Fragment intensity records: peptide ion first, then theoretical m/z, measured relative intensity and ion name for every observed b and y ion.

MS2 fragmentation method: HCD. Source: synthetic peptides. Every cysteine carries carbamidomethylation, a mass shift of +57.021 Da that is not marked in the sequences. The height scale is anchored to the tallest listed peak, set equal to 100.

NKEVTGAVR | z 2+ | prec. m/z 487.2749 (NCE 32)
175.1190 12 [y1]
243.1452 17 [b2]
252.1505 1 [y5^2+]
274.1874 2 [y2]
345.2245 2 [y3]
372.1878 20 [b3]
402.2459 11 [y4]
430.2534 19 [y8^2+]
471.2562 6 [b4]
503.2936 40 [y5]
572.3038 1 [b5]
602.3621 70 [y6]
700.3624 1 [b7]
731.4046 100 [y7]
799.4308 1 [b8]
859.4996 2 [y8]

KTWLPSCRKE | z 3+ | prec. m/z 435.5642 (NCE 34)
148.0604 23 [y1]
208.6183 1 [b3^2+]
216.6319 1 [y3^2+]
230.1499 6 [b2]
276.1554 3 [y2]
296.6472 1 [y4^2+]
340.1632 3 [y5^2+]
357.2027 1 [b6^2+]
388.6896 80 [y6^2+]
416.2292 5 [b3]
432.2565 4 [y3]
445.2317 21 [y7^2+]
515.2686 1 [b8^2+]
529.3133 10 [b4]
538.2713 3 [y8^2+]
579.3160 2 [b9^2+]
588.7952 10 [y9^2+]
592.2872 15 [y4]
679.3192 31 [y5]
776.3719 100 [y6]
889.4560 14 [y7]

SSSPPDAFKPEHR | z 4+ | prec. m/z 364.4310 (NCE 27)
156.5926 1 [y2^2+]
175.0713 18 [b2]
175.1190 16 [y1]
262.1034 1 [b3]
269.6403 14 [y4^2+]
271.8170 1 [y6^3+]
295.4961 3 [y7^3+]
312.1779 24 [y2]
333.6877 11 [y5^2+]
359.1561 7 [b4]
366.1893 18 [y9^3+]
398.5403 39 [y10^3+]
407.2219 8 [y6^2+]
441.2205 5 [y3]
442.7405 27 [y7^2+]
456.2089 3 [b5]
500.2540 33 [y8^2+]
538.2732 100 [y4]
548.7803 75 [y9^2+]
597.3067 18 [y10^2+]
666.3682 16 [y5]
813.4366 8 [y6]
884.4737 4 [y7]
999.5007 2 [y8]
1096.5535 1 [y9]